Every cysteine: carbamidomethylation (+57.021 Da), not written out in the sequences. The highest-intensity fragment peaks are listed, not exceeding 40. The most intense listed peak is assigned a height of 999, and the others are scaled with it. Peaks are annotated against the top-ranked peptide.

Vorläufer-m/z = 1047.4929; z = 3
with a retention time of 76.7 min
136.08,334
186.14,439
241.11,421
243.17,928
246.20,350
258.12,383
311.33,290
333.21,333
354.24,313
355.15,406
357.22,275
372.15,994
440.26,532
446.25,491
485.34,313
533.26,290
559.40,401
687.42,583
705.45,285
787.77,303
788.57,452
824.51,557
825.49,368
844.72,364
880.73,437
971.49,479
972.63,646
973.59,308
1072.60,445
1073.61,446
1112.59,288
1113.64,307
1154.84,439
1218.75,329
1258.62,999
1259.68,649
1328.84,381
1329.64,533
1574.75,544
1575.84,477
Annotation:
| m/z | ion |
|---|---|
| 246.20 | y2 |
| 446.25 | y4 |
| 559.40 | y5 |
| 687.42 | y6 |
| 824.51 | y7 |
| 971.49 | y8 |
| 1072.60 | y9 |
| 1258.62 | y11 |
| 1574.75 | y14 |
| 787.77 | y14++ |
| 844.72 | y15++ |
| 972.63 | y18++ |
| 1218.75 | y22++ |
| 1328.84 | y24++ |
| 243.17 | b3 |
| 372.15 | b4 |
| 485.34 | b5 |
| 705.45 | b7 |
| 357.22 | y3-H2O |
| 355.15 | b4-NH3 |
| 136.08 | imm(Y) |
| 825.49 | y7 isotope |
| 1259.68 | y11 isotope |
| 1575.84 | y14 isotope |
Match: GGQELGYESEFGQAIGCVGETFHQLAEVK
Match probability: 99%
Lower-ranked matches: none
Modified residues: only the fixed ones; Cleavages seen: 15 of 28; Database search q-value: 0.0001; Residues the ladder does not order: G1-Q3, G6-Y7, E8-F11, G12-A14, G16-V18, G19-E20, A26-E27, V28-K29

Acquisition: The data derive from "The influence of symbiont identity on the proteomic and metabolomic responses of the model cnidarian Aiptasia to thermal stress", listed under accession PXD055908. Sample: Exaiptasia diaphana. Experimental condition: material: host tissue fraction (symbionts removed). Proteins were subjected to digestion with trypsin. The instrument in this experiment was Orbitrap Fusion Lumos; ions were fragmented by HCD. Expect fragment mass errors of up to 0.5 m/z.